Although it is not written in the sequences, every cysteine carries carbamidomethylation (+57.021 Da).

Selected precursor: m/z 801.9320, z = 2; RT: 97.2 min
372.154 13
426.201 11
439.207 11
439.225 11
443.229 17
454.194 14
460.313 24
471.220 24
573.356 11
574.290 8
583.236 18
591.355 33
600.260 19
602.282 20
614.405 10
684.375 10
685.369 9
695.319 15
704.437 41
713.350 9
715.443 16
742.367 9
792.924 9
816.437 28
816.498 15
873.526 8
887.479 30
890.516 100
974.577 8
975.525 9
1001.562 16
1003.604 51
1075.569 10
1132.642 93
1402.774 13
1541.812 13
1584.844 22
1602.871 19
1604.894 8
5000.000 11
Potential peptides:
1) AEGNVELWLMSLLK, 50%
2) AEGNVEIWLMSLLK, 50%
Measured neutral mass: 1601.849 Da
What each peak is (best match):
372.154 13 b4
426.201 11 unknown
439.207 11 unknown
439.225 11 unknown
443.229 17 unknown
454.194 14 b5-NH3
460.313 24 y4
471.220 24 b5
573.356 11 unknown
574.290 8 unknown
583.236 18 b6-NH3
591.355 33 y5
600.260 19 b6
602.282 20 unknown
614.405 10 unknown
684.375 10 unknown
685.369 9 unknown
695.319 15 unknown
704.437 41 y6
713.350 9 b7
715.443 16 unknown
742.367 9 unknown
792.924 9 parent-H2O++
816.437 28 unknown
816.498 15 unknown
873.526 8 unknown
887.479 30 unknown
890.516 100 y7
974.577 8 unknown
975.525 9 unknown
1001.562 16 unknown
1003.604 51 y8
1075.569 10 unknown
1132.642 93 y9
1402.774 13 y12
1541.812 13 unknown
1584.844 22 unknown
1602.871 19 unknown
1604.894 8 unknown
5000.000 11 unknown

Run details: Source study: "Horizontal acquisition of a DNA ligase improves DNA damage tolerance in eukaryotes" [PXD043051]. Organism(s): Adineta vaga. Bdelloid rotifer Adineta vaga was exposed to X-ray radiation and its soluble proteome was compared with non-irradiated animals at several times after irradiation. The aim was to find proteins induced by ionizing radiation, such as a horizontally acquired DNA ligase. Sample conditions: material: whole animal soluble protein extract. Digestion protease: trypsin. The spectra were recorded on timsTOF Pro.